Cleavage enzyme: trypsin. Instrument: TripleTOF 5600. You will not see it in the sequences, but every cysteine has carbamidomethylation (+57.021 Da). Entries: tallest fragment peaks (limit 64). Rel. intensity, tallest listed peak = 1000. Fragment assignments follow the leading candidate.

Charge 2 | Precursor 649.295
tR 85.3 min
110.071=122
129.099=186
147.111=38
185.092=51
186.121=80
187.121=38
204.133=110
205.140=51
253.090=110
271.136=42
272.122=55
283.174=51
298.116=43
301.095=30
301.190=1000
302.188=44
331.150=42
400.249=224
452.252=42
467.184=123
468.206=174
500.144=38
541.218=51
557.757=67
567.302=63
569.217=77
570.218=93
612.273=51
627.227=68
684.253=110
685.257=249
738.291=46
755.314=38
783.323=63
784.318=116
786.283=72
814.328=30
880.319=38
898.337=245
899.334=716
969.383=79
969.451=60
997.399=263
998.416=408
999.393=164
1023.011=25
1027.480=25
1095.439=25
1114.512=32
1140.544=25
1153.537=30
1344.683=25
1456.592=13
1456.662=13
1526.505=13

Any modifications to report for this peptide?
Yes. Mods: acetylation on the N-terminus.

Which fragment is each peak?
* 147.111 = y1 +K
* 204.133 = y2 +G
* 301.190 = y3 +P
* 400.249 = y4 +V
* 185.092 = b2 +(ac)-AA
* 272.122 = b3 +S
* 569.217 = b5 +CH
* 684.253 = b6 +D
* 783.323 = b7 +V
* 898.337 = b8 +D
* 997.399 = b9 +V
* 283.174 = y3-H2O
* 880.319 = b8-H2O
* 541.218 = a5
* 755.314 = a7
* 110.071 = H immonium

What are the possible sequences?
(ac)-AASCHDVDVPGK
How sure: 99%
Next best: none in contention

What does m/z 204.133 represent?
m/z 204.133 corresponds to y2, i.e. the last 2 residues (GK), charge 1+.